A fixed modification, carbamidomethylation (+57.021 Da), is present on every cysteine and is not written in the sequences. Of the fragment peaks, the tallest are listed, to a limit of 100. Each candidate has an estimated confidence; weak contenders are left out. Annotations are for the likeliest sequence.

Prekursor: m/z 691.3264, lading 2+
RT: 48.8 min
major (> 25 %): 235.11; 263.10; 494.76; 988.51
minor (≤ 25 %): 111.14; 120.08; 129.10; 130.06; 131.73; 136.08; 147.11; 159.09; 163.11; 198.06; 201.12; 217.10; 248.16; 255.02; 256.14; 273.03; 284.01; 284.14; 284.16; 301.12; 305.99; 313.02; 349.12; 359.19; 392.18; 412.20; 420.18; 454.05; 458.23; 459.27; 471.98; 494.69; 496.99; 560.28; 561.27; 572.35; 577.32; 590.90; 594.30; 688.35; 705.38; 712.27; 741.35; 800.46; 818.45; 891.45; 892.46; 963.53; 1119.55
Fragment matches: y(1) at 147.11, y(2) at 248.16, y(5) at 577.32, y(6) at 705.38, y(7) at 891.45, y(8) at 988.51, y(8) 2+ at 494.76, y(9) at 1119.55, y(9) 2+ at 560.28, b(2) at 263.10, y(1)-H2O at 129.10, y(3)-H2O at 359.19, y(6)-NH3 at 688.35, a(2) at 235.11, int(SL) at 201.12, int(PW-CO) at 256.14, int(PW) at 284.14, int(PWQ) at 412.20, int(QSLE) at 458.23, int(PWQSLE) at 741.35, F immonium at 120.08, W immonium at 159.09
Likeliest peptide: N(deam)FMPWQSLETK - 99%
Modified residues: deamidation on N1 | Monoisotopic mass: 1380.6384 Da | Precursor mass error: -0.1 ppm | Share of listed intensity explained: 77% | Source protein: Zinc finger protein 214 (ZNF214, Q9UL59) | Location: 135-145 | Organism: Homo sapiens | Neutral mass: 1380.638 Da | Residues the ladder does not order: N1-F2, S7-E9

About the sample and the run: The sample is from Homo sapiens. Peptides were generated by digestion with trypsin. The experiment used HCD for fragmentation.